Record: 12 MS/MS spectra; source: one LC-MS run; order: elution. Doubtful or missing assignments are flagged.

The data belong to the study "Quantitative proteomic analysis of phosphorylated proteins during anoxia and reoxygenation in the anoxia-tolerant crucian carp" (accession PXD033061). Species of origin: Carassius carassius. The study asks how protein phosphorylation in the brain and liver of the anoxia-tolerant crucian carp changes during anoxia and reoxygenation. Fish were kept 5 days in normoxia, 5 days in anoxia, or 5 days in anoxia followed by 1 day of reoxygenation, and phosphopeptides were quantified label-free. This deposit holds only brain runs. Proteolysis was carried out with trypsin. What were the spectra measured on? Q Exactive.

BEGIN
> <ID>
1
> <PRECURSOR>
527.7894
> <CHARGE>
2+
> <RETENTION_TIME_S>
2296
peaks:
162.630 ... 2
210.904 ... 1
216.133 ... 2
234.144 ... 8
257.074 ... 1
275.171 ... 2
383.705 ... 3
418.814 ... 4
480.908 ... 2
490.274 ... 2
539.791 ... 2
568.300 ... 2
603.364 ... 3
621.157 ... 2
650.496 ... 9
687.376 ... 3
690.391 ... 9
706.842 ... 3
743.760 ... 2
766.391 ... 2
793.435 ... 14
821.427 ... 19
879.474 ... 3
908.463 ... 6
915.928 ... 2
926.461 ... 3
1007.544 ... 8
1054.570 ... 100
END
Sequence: RVFSLSMSK (confidence 90%)
Share of listed intensity explained: 74%
Observed mass: 1053.564 Da
Fragment matches: y2-H2O (216.13), y2 (234.14), b4 (490.27), b5 (603.36), b6 (690.39), a7 (793.44), b7 (821.43), b8 (908.46), prec (1054.57)

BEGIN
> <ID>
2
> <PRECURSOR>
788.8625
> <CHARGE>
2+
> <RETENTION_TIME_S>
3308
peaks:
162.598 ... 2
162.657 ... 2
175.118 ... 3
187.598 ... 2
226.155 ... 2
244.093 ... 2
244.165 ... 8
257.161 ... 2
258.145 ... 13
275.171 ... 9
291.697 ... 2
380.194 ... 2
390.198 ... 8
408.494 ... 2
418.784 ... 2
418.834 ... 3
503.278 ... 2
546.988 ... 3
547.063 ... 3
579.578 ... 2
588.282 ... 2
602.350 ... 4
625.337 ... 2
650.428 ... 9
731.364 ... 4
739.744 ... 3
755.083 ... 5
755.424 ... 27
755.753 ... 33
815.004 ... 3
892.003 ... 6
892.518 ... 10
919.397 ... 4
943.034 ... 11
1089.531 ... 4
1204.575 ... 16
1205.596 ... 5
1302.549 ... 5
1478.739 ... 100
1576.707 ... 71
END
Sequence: TRFNS(+79.97)GMTVIDQK (confidence 45%); or T(+79.97)RFNSGMTVIDQK (confidence 20%); or TRFNSGMT(+79.97)VIDQK (confidence 20%)
Observed mass: 1575.710 Da
Fragment matches, assuming the first: y2-H2O (257.16), y2-NH3 (258.15), y2 (275.17), y3 (390.20), y4 (503.28), b5-H3PO4 (588.28), y5 (602.35), b11-H3PO4 (1204.58), b11 (1302.55), prec (1576.71)

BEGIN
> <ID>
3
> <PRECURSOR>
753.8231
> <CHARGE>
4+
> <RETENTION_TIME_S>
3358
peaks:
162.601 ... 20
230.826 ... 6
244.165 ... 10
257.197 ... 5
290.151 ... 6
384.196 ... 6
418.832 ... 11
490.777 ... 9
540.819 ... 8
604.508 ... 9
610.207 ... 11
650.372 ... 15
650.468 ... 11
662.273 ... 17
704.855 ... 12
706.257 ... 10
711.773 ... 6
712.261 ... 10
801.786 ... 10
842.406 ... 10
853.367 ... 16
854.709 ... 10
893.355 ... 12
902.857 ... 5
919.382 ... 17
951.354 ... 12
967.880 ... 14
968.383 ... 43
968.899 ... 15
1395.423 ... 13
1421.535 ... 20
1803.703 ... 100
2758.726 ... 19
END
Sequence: not identified
Observed mass: 3011.263 Da

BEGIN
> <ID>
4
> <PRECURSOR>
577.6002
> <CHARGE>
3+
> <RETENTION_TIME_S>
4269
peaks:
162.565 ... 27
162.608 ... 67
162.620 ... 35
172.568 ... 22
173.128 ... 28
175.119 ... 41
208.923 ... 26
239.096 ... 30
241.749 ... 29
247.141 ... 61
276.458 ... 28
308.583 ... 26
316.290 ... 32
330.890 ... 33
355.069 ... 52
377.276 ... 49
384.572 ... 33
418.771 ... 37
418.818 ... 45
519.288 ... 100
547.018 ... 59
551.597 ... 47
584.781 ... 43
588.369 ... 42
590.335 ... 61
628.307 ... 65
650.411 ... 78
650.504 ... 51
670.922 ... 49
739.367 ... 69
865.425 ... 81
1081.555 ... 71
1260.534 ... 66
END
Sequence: unassigned
Observed mass: 1729.779 Da

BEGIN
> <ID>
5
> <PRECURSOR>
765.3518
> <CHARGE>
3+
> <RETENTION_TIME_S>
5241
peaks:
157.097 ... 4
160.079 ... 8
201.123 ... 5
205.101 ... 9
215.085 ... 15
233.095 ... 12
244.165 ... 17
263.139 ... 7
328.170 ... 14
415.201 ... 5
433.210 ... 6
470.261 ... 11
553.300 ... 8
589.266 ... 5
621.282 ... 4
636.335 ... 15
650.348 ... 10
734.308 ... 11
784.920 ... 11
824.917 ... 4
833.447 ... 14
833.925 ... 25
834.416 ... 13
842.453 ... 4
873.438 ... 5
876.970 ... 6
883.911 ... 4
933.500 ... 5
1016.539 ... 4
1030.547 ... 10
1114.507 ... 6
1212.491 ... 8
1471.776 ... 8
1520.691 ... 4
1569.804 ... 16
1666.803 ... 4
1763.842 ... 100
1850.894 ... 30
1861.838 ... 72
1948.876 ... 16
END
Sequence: MTISPPPETKPTLS(+79.97)PS(+79.97)PEPK (confidence 75%); or MTISPPPETKPT(+79.97)LSPS(+79.97)PEPK (confidence 15%)
Observed mass: 2293.034 Da
Fragment matches, assuming the first: int IS (201.12), a2 (205.10), b2-H2O (215.09), b2 (233.10), y2 (244.17), b3-H2O (328.17), b4-H2O (415.20), b4 (433.21), y4 (470.26), int PPETK (553.30), y6-H3PO4 (636.34), int PPPETK (650.35), y6 (734.31), y10-H3PO4 (1114.51), y10 (1212.49), y15-H3PO4 (1666.80), y16-H3PO4 (1763.84), y17-H3PO4 (1850.89), y16 (1861.84), y17 (1948.88)

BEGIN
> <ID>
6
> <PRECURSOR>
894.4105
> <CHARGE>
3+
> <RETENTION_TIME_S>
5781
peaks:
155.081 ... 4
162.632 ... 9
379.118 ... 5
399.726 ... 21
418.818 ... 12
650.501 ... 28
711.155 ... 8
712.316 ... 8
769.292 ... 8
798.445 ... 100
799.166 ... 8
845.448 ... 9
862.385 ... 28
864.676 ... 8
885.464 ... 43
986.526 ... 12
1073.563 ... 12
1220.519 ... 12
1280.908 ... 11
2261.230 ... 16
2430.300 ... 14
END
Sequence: AIS(+79.97)EDSHSSLIIDC(+57.02)STSPPTLTNR (confidence 15%); or AISEDSHSS(+79.97)LIIDC(+57.02)STSPPTLTNR (confidence 15%); or AISEDS(+79.97)HSSLIIDC(+57.02)STSPPTLTNR (confidence 15%); or AISEDSHS(+79.97)SLIIDC(+57.02)STSPPTLTNR (confidence 15%); or something unlisted (confidence 40%)
Observed mass: 2680.210 Da
Fragment matches, assuming the first: y7^2 (399.73), y7 (798.45), y9 (986.53), y10 (1073.56), b11 (1220.52)

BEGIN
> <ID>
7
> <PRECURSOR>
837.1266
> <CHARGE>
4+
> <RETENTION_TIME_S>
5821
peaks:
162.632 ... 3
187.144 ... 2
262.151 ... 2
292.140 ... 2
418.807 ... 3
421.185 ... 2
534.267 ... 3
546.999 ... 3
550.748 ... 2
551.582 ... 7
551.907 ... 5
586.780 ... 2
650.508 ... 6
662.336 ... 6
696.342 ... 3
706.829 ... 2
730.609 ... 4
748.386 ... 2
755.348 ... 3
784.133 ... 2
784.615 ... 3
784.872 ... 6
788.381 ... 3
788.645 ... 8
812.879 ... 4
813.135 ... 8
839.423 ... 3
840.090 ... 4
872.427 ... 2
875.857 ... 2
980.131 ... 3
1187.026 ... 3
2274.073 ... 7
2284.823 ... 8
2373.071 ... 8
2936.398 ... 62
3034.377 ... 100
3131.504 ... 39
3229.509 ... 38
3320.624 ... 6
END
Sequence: unknown
Observed mass: 3344.477 Da

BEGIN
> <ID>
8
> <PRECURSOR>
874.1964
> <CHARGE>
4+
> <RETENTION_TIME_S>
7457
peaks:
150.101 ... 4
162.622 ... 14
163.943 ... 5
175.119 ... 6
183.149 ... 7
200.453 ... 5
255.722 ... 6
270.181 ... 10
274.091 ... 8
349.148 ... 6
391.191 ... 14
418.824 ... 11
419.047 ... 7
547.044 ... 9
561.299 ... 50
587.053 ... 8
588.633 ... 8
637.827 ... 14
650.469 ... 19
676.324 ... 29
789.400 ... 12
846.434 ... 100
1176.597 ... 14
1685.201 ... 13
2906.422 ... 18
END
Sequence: unidentified
Observed mass: 3492.756 Da

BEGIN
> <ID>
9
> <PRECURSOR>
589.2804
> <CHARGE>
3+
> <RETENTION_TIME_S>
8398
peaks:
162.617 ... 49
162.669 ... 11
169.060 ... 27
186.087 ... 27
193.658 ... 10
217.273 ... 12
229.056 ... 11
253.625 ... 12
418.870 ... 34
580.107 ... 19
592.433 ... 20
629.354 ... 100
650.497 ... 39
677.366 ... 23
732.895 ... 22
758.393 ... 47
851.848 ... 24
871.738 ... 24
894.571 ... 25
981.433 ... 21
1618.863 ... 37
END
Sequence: GQETLS(+79.97)AQLEGFLHR (confidence 50%); or GQET(+79.97)LSAQLEGFLHR (confidence 35%)
Observed mass: 1764.819 Da
Fragment matches, assuming the first: b2-NH3 (169.06), b2 (186.09), y5 (629.35), y12-H3PO4^2 (677.37), y6 (758.39)

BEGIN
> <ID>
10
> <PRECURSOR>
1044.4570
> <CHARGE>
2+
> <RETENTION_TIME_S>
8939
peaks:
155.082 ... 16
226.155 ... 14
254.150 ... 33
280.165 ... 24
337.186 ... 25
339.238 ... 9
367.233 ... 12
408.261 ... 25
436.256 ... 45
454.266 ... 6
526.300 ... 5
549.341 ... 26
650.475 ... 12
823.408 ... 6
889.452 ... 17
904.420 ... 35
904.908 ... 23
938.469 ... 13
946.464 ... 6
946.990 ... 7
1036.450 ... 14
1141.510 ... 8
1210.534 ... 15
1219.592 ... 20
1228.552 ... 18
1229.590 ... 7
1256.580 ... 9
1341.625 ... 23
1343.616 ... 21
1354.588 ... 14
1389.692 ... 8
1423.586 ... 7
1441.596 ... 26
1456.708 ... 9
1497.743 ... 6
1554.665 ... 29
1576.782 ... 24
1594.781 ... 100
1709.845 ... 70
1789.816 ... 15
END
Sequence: S(+79.97)LPGVLSGSSSPHLGTAYT(+79.97)P (confidence 55%); or S(+79.97)LPGVLSGSSSPHLGT(+79.97)AYTP (confidence 20%); or S(+79.97)LPGVLSGSSS(+79.97)PHLGTAYTP (confidence 10%); or something unlisted (confidence 15%)
Observed mass: 2086.899 Da
Fragment matches, assuming the first: int PG (155.08), int PGV (254.15), b3-H3PO4 (280.17), b4-H3PO4 (337.19), int LPGV (367.23), b5-H3PO4 (436.26), int PGVLS (454.27), b6-H3PO4 (549.34), y18^2 (904.42), y9-H3PO4 (938.47), y9 (1036.45), y11 (1210.53), y13-H3PO4 (1256.58), y14-H3PO4 (1343.62), y13 (1354.59), y14-H2O (1423.59), y14 (1441.60), b15 (1456.71), y15 (1554.67), y18-H3PO4 (1709.85), y18-H2O (1789.82)

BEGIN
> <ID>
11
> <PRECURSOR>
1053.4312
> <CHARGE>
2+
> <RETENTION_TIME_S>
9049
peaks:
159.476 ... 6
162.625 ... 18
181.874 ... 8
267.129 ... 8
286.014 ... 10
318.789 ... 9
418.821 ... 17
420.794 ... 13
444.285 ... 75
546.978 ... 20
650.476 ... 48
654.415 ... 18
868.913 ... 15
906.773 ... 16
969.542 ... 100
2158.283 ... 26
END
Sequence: no confident match
Observed mass: 2104.848 Da

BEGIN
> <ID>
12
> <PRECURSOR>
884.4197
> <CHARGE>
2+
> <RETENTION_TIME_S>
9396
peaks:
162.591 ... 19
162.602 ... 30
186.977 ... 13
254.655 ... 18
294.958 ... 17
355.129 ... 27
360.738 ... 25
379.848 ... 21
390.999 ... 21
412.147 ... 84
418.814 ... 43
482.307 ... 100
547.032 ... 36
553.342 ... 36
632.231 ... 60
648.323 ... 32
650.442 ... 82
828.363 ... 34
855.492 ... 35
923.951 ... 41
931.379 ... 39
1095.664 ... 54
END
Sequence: (+42.01)-S(+79.97)DQGYGLTLSAAPPLR (confidence 90%)
Share of listed intensity explained: 42%
Observed mass: 1766.825 Da
Fragment matches: b3-H3PO4 (355.13), b4-H3PO4 (412.15), y4 (482.31), y5 (553.34), b6-H3PO4 (632.23), y11 (1095.66)